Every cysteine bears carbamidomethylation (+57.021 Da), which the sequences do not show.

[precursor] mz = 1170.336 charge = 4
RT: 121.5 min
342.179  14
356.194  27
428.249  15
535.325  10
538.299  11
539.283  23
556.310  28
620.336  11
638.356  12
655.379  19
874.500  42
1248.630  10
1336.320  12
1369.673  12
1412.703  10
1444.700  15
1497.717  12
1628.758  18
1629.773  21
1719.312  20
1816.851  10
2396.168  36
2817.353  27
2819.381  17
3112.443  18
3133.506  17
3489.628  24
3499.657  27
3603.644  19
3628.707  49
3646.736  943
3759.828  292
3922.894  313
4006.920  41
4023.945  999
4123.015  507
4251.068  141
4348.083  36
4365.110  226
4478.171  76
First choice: TVINQVTYLPISSEVTDVNRYRSGEIDMTYNNMPIELFQK, 90%
PTMs: none
Theoretical neutral mass: 4677.3095 Da
Intensity explained: 92%
Backbone bonds with an ion: 11 of 39
Precursor neutral mass: 4677.315 Da
Residues the ladder does not order: T1-V2, P10-E14, V15-M33, P34-E36, L37-K40
Fragment assignments:
int(NQV) 342.18
int(INQ) 356.19
b(4) 428.25
y(4) 535.33
b(5)-H2O 538.30
b(5)-NH3 539.28
b(5) 556.31
b(6)-NH3 638.36
b(6) 655.38
y(7) 874.50
y(26) 3133.51
y(31)-H2O 3628.71
y(31) 3646.74
y(32) 3759.83
y(33) 3922.89
y(34)-NH3 4006.92
y(34) 4023.95
y(35) 4123.02
y(36) 4251.07
y(37)-NH3 4348.08
y(37) 4365.11
y(38) 4478.17

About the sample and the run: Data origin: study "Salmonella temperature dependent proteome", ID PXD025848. The biological source of the sample is Salmonella enterica subsp. enterica serovar Typhimurium str. 14028S. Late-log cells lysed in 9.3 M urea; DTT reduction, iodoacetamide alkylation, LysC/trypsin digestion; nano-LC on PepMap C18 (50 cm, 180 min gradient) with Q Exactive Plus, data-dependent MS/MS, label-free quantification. The digesting enzyme was trypsin.